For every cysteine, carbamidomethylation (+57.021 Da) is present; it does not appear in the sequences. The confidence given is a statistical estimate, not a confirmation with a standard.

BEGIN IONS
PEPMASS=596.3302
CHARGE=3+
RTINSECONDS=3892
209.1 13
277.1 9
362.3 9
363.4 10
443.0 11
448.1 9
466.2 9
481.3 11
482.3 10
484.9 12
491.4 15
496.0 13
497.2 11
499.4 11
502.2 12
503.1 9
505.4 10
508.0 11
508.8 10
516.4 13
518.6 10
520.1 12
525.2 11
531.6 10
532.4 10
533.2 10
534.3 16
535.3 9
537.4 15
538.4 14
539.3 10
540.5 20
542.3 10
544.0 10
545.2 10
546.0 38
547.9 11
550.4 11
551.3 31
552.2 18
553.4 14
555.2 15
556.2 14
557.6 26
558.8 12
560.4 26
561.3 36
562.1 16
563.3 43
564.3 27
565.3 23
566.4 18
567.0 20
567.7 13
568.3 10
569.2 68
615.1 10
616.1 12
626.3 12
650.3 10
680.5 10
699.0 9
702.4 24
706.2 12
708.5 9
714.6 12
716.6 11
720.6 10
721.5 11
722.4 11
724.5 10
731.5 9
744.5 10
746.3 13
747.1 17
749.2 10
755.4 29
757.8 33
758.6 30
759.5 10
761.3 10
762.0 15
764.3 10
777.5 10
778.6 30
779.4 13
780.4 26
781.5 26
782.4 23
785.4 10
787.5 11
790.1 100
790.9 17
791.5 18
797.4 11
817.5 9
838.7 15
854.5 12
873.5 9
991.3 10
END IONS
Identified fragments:
626.3: y6
755.4: y7
854.5: y8
496.0: y9²⁺
569.2: y10²⁺
790.1: y14²⁺
209.1: b2
537.4: b5
650.3: b6
797.4: b7
702.4: b12²⁺
Peptide call: AHSIQIM(+15.99)K(+8.01)VEEIAASK(+8.01) 99%
Mods: oxidation on M7, a heavy SILAC label on K8 and a heavy SILAC label on K16; Chemical formula: C64[13C]12H131N17[15N]4O25S; Monoisotopic mass: 1785.9630 Da; Precursor mass error: +3.2 ppm; Explained intensity: 19%; Taxon: Homo sapiens; Stretches of unproven order: A1-H2, S3-Q5, E11-I12, A13-K16

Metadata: Organism of origin: Homo sapiens. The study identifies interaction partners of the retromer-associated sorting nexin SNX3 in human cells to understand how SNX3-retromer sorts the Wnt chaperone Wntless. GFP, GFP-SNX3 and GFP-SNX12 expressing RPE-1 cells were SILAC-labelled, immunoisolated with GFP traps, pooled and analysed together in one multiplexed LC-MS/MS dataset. Experimental condition: strain: RPE-1; material: cell lysate; extract: GFP nanotrap immunoprecipitation; silac channels: GFP (light), GFP-SNX3 (medium), GFP-SNX12 (heavy). The peptides result from digestion with trypsin. Run on LTQ Orbitrap Velos, fragmented with CID. Fragment tolerance: 0.5 m/z.